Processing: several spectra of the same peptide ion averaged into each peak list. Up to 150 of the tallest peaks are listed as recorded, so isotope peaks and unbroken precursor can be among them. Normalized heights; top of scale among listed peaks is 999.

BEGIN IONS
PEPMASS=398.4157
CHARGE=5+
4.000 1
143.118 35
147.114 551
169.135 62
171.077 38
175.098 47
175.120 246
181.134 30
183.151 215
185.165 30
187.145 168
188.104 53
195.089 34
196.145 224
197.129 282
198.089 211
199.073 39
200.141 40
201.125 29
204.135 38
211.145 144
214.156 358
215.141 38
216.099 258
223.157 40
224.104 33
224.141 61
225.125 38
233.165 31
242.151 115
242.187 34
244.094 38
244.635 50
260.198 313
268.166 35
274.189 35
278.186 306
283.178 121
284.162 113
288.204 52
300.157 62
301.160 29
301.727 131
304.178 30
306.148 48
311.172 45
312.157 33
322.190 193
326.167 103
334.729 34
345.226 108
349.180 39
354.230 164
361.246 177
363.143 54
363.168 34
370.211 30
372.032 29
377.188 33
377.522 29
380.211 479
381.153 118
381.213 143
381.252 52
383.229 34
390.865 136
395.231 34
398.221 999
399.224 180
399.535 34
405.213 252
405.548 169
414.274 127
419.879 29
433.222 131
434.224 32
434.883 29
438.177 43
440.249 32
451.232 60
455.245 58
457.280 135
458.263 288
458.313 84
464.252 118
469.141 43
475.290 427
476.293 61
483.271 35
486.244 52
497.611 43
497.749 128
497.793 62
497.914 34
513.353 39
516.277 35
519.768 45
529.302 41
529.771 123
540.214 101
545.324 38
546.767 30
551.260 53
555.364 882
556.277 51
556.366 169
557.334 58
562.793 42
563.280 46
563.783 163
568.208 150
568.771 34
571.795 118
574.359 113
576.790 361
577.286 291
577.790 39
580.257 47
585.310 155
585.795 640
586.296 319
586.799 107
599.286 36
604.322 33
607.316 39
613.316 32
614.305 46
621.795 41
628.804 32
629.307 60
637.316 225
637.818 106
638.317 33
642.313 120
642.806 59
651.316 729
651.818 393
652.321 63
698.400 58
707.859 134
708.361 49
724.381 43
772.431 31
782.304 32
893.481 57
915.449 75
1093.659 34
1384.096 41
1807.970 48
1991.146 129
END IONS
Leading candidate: NEHGLHARPGTMLVNTIK
Probability: 99%
Monoisotopic mass: 1987.0422 Da
Explained intensity: 36%
Bonds covered: 11 of 17
Protein: Multiphosphoryl transfer protein (fruB, P69811)
Location: 294-311
Taxon: Escherichia coli
Interpreted peaks:
b12++	651.316
b11++	585.795
y1	147.114
y4	475.290
b12++ M+1	651.818
b11-H2O++	576.790
b11++ M+1	586.296
y2	260.198
b11-H2O++ M+1	577.286
y4-NH3	458.263
a2	216.099
internal-LHA	322.190
y3	361.246
b11+++	390.865
y4-H2O	457.280
b13++	707.859
b12-H2O++	642.313
b3	381.153
y5	574.359
b11++ M+2	586.799
b12++ M+2	652.321
y4 M+1	476.293
b12-NH3++	642.806
y5-NH3	557.334
b3-H2O	363.143
b5	551.260
b13++ M+1	708.361
b4	438.177
b11-H2O++ M+2	577.790
b2	244.094
y2-H2O	242.187

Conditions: In terms of species, the sample is from Escherichia coli. The peptide ions were fragmented by HCD.